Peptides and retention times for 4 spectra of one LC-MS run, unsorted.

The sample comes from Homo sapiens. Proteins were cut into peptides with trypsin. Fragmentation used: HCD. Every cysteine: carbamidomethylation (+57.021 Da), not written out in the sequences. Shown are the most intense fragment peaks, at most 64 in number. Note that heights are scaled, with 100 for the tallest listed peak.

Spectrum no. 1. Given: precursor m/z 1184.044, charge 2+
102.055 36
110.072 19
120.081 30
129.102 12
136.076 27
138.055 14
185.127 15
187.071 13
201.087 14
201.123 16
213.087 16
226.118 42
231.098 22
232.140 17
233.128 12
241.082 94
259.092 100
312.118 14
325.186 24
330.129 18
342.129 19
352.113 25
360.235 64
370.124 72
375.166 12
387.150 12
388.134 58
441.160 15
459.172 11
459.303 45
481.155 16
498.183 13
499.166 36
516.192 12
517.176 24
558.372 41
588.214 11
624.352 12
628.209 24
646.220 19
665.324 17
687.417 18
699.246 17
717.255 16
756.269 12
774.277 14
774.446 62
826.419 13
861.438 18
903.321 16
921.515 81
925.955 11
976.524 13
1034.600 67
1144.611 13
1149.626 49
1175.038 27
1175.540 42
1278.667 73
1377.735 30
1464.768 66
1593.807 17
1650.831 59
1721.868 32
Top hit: EEEEEAGESVEDIFSEVVGRK - secure
Peaks accounted for:
102.055 36 a1+
110.072 19 unknown
120.081 30 imm(F)
129.102 12 y1-H2O+
136.076 27 unknown
138.055 14 unknown
185.127 15 unknown
187.071 13 internal-GE
201.087 14 internal-EA
201.123 16 unknown
213.087 16 unknown
226.118 42 unknown
231.098 22 a2+
232.140 17 unknown
233.128 12 unknown
241.082 94 b2-H2O+
259.092 100 b2+
312.118 14 internal-EEA-H2O
325.186 24 unknown
330.129 18 internal-EEA
342.129 19 unknown
352.113 25 unknown
360.235 64 y3+
370.124 72 b3-H2O+
375.166 12 unknown
387.150 12 internal-EEAG
388.134 58 b3+
441.160 15 unknown
459.172 11 internal-EEEA
459.303 45 y4+
481.155 16 unknown
498.183 13 unknown
499.166 36 b4-H2O+
516.192 12 unknown
517.176 24 b4+
558.372 41 y5+
588.214 11 unknown
624.352 12 unknown
628.209 24 b5-H2O+
646.220 19 b5+
665.324 17 unknown
687.417 18 y6+
699.246 17 b6-H2O+
717.255 16 b6+
756.269 12 b7-H2O+
774.277 14 b7+
774.446 62 y7+
826.419 13 unknown
861.438 18 y16++
903.321 16 b8+
921.515 81 y8+
925.955 11 y17++
976.524 13 unknown
1034.600 67 y9+
1144.611 13 unknown
1149.626 49 y10+
1175.038 27 p-H2O++
1175.540 42 p-NH3++
1278.667 73 y11+
1377.735 30 y12+
1464.768 66 y13+
1593.807 17 y14+
1650.831 59 y15+
1721.868 32 y16+
tR = 63.3 min

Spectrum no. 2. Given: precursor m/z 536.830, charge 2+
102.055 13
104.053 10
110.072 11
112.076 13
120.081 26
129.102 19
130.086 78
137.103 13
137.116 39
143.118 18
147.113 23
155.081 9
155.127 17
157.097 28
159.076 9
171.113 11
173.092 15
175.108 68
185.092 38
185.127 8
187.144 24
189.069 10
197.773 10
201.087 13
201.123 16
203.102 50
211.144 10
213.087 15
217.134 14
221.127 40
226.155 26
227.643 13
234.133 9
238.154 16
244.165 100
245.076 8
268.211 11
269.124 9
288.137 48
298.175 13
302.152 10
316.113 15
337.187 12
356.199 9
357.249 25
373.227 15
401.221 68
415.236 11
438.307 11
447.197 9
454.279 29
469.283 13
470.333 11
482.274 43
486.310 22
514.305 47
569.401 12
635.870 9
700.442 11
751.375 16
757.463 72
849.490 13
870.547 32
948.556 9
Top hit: TTIGMVLLPK - probable
Peaks accounted for:
102.055 13 unknown
104.053 10 imm(M)
110.072 11 unknown
112.076 13 unknown
120.081 26 unknown
129.102 19 y1-H2O+
130.086 78 y1-NH3+
137.103 13 unknown
137.116 39 unknown
143.118 18 unknown
147.113 23 y1+
155.081 9 unknown
155.127 17 unknown
157.097 28 unknown
159.076 9 unknown
171.113 11 unknown
173.092 15 unknown
175.108 68 a2+
185.092 38 b2-H2O+
185.127 8 unknown
187.144 24 unknown
189.069 10 unknown
197.773 10 unknown
201.087 13 unknown
201.123 16 unknown
203.102 50 b2+
211.144 10 unknown
213.087 15 unknown
217.134 14 unknown
221.127 40 unknown
226.155 26 y2-H2O+
227.643 13 unknown
234.133 9 unknown
238.154 16 unknown
244.165 100 y2+
245.076 8 unknown
268.211 11 unknown
269.124 9 unknown
288.137 48 internal-GMV
298.175 13 b3-H2O+
302.152 10 internal-IGM
316.113 15 unknown
337.187 12 unknown
356.199 9 unknown
357.249 25 y3+
373.227 15 unknown
401.221 68 internal-IGMV
415.236 11 unknown
438.307 11 unknown
447.197 9 unknown
454.279 29 unknown
469.283 13 unknown
470.333 11 y4+
482.274 43 unknown
486.310 22 unknown
514.305 47 unknown
569.401 12 y5+
635.870 9 unknown
700.442 11 y6+
751.375 16 unknown
757.463 72 y7+
849.490 13 unknown
870.547 32 y8+
948.556 9 unknown
tR = 54.0 min

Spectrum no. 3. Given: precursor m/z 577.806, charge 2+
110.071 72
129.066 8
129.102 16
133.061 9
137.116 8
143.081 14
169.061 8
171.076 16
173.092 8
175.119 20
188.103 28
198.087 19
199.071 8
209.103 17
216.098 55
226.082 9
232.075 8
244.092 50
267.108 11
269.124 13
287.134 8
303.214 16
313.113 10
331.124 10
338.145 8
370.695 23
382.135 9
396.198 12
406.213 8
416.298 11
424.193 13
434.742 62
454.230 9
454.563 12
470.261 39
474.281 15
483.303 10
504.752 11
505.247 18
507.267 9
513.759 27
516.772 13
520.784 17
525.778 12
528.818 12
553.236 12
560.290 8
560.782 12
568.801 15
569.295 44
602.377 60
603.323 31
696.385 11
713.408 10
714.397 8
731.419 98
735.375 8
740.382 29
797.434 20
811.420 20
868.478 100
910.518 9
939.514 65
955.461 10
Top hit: NTAHEWIRK - secure
Peaks accounted for:
110.071 72 imm(H)
129.066 8 unknown
129.102 16 y1-H2O+
133.061 9 unknown
137.116 8 unknown
143.081 14 unknown
169.061 8 unknown
171.076 16 unknown
173.092 8 internal-TA
175.119 20 unknown
188.103 28 a2+
198.087 19 b2-H2O+
199.071 8 b2-NH3+
209.103 17 internal-AH
216.098 55 b2+
226.082 9 unknown
232.075 8 unknown
244.092 50 unknown
267.108 11 internal-HE
269.124 13 b3-H2O+
287.134 8 b3+
303.214 16 y2+
313.113 10 unknown
331.124 10 unknown
338.145 8 internal-AHE
370.695 23 unknown
382.135 9 unknown
396.198 12 a4+
406.213 8 unknown
416.298 11 y3+
424.193 13 b4+
434.742 62 y6++
454.230 9 unknown
454.563 12 unknown
470.261 39 y7++
474.281 15 unknown
483.303 10 unknown
504.752 11 b8++
505.247 18 unknown
507.267 9 unknown
513.759 27 unknown
516.772 13 unknown
520.784 17 y8++
525.778 12 unknown
528.818 12 unknown
553.236 12 b5+
560.290 8 unknown
560.782 12 unknown
568.801 15 p-H2O++
569.295 44 p-NH3++
602.377 60 y4+
603.323 31 unknown
696.385 11 unknown
713.408 10 y5-H2O+
714.397 8 y5-NH3+
731.419 98 y5+
735.375 8 unknown
740.382 29 unknown
797.434 20 unknown
811.420 20 unknown
868.478 100 y6+
910.518 9 unknown
939.514 65 y7+
955.461 10 unknown
tR = 8.9 min

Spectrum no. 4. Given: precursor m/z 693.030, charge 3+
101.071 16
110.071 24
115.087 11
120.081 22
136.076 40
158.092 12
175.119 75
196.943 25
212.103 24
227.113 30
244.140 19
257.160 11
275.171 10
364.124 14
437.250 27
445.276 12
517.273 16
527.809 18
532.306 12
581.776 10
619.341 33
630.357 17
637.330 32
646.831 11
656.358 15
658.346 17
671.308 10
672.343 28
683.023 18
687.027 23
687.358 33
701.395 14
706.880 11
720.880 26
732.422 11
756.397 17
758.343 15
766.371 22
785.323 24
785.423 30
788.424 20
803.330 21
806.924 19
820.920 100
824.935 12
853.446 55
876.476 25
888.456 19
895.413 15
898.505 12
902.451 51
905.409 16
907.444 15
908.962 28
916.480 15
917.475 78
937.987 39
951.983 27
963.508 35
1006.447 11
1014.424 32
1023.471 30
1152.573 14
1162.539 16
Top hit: SRQGSGVILRQEEAEYVR - secure
Peaks accounted for:
101.071 16 imm(Q)
110.071 24 unknown
115.087 11 unknown
120.081 22 unknown
136.076 40 imm(Y)
158.092 12 y1-NH3+
175.119 75 y1+
196.943 25 unknown
212.103 24 unknown
227.113 30 b2-NH3+
244.140 19 b2+
257.160 11 y2-NH3+
275.171 10 unknown
364.124 14 unknown
437.250 27 y3+
445.276 12 unknown
517.273 16 unknown
527.809 18 b10++
532.306 12 unknown
581.776 10 y9-NH3++
619.341 33 unknown
630.357 17 unknown
637.330 32 y5+
646.831 11 y10++
656.358 15 b12++
658.346 17 unknown
671.308 10 unknown
672.343 28 b7+
683.023 18 unknown
687.027 23 p-H2O+++
687.358 33 p-NH3+++
701.395 14 unknown
706.880 11 unknown
720.880 26 b13++
732.422 11 unknown
756.397 17 b14++
758.343 15 unknown
766.371 22 y6+
785.323 24 unknown
785.423 30 b8+
788.424 20 unknown
803.330 21 unknown
806.924 19 unknown
820.920 100 b15++
824.935 12 y14++
853.446 55 y15++
876.476 25 unknown
888.456 19 unknown
895.413 15 y7+
898.505 12 b9+
902.451 51 b16++
905.409 16 unknown
907.444 15 unknown
908.962 28 y16-NH3++
916.480 15 unknown
917.475 78 y16++
937.987 39 unknown
951.983 27 b17++
963.508 35 unknown
1006.447 11 y8-NH3+
1014.424 32 unknown
1023.471 30 y8+
1152.573 14 unknown
1162.539 16 y9-NH3+
tR = 31.3 min